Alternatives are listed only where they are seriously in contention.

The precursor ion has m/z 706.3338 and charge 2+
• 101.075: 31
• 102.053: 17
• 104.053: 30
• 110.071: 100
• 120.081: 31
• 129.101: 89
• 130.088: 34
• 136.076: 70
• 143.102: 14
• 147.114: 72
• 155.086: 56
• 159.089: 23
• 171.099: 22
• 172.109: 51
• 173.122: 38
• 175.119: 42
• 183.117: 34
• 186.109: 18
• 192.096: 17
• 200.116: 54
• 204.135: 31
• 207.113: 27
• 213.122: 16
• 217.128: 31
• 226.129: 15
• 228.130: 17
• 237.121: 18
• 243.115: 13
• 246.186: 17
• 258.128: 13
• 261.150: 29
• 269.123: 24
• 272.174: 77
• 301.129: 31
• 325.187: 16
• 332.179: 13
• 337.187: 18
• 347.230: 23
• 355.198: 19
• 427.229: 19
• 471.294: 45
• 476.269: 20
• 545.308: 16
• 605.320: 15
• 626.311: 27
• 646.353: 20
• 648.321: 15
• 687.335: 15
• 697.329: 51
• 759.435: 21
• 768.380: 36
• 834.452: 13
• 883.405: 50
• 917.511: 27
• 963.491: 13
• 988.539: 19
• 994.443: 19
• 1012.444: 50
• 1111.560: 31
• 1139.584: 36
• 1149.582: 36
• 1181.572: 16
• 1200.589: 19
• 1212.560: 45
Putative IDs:
- QASLEDYEETVK 99%
Mods: none | Matched intensity: 29% | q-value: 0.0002 | From protein: Alpha-aminoadipic semialdehyde dehydrogenase (ALDH7A1, A0A8V0X4A6) | Organism: Gallus gallus | Measured neutral mass: 1410.653 Da | Stretches of unproven order: Q1-A2, S3-L4
Assigned peaks:
* 130.088 = y_1-NH3
* 136.076 = immonium Y
* 147.114 = y_1
* 172.109 = a_2
* 246.186 = y_2
* 269.123 = b_3-H2O
* 347.230 = y_3
* 476.269 = y_4
* 605.320 = y_5
* 697.329 = precursor-H2O^2
* 768.380 = y_6
* 883.405 = y_7
* 994.443 = y_8-H2O
* 1012.444 = y_8
* 1212.560 = y_10

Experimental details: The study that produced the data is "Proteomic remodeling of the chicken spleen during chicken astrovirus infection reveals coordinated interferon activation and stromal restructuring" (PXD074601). This sample is of Gallus gallus origin. Conditions of this sample: strain: specific-pathogen-free White Leghorn; material: spleen; time: 4 days post-infection. The protein sample was treated with trypsin for digestion. Acquisition instrument: Q Exactive.